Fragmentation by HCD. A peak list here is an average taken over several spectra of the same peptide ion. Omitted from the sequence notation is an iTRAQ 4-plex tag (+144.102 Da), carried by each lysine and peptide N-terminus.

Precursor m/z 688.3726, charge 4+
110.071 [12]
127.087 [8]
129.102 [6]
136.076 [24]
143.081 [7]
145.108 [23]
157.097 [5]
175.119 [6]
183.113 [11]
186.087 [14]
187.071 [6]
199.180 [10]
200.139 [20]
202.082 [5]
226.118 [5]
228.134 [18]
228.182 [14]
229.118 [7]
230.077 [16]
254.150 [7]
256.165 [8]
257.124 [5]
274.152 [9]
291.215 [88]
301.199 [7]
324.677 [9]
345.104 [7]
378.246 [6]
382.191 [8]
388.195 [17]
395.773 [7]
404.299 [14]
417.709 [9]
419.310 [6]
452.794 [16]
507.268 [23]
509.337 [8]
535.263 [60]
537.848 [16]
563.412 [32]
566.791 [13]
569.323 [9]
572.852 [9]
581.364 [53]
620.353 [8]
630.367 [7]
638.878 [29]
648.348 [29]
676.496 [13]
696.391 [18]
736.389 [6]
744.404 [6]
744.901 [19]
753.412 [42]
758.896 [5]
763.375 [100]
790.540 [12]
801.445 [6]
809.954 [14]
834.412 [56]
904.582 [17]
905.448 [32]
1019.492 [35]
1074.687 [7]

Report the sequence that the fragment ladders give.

At charge 4+, a precursor m/z of 688.3726 gives a neutral mass of 2749.461 Da.

y-ion series, C-terminus onward, starting at 19.018 (water plus a proton):
y1 291.215: +272.197 = K(+144.10)
y2 563.412: +272.197 = K(+144.10)
y3 676.496: +113.084 = L/I
y4 790.540: +114.044 = N
y5 904.582: +114.042 = N
y7 1074.687: +170.105 = a gap consistent with A + V, or G + L/I
Gap from the last y ion to MH+: 1675.78 = a gap that this step does not resolve

b ladder, starting at 1.007 for a proton, read from the N-terminus:
b1 274.152: +273.145 = E with the terminal +144.10
b2 388.195: +114.043 = N
b3 535.263: +147.068 = F
b4 648.348: +113.085 = L/I
b5 763.375: +115.027 = D
b6 834.412: +71.037 = A
b7 905.448: +71.036 = A
b8 1019.492: +114.044 = N

From b 1019.492, y 1074.687 and the neutral mass: 657.30 = a gap that this step does not resolve

That gives ENFLDAAN<657.30><170.105>NNLKK; these steps do not settle the rest. Mass does not tell L from I, so L stands for either.

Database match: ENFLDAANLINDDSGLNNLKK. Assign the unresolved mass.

657.30 Da is LINDDS, whose residues add up to 657.297.
170.105 Da is GL, whose residues add up to 170.106.
Its calculated mass is 2749.461 Da, and the precursor gives 2749.461.

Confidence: confident
Peak identities: 143.081 -> internal AA; 145.108 -> intact tag; 186.087 -> internal AN; 187.071 -> internal DA; 200.139 -> internal NL-CO; 202.082 -> internal ND-CO; 228.134 -> internal NL; 229.118 -> internal LD; 230.077 -> internal ND; 257.124 -> internal AAN; 274.152 -> b1; 291.215 -> y1; 345.104 -> internal NDD; 388.195 -> b2; 395.773 -> y4++; 452.794 -> y5++; 507.268 -> a3; 509.337 -> y6++; 535.263 -> b3; 537.848 -> y7++; 563.412 -> y2; 572.852 -> y8-NH3++; 581.364 -> y8++; 620.353 -> a4; 630.367 -> y9-NH3++; 638.878 -> y9++; 648.348 -> b4; 676.496 -> y3; 696.391 -> y10++; 744.404 -> y11-H2O++; 744.901 -> y11-NH3++; 753.412 -> y11++; 763.375 -> b5; 790.540 -> y4; 801.445 -> y12-NH3++; 809.954 -> y12++; 834.412 -> b6; 904.582 -> y5; 905.448 -> b7; 1019.492 -> b8; 1074.687 -> y7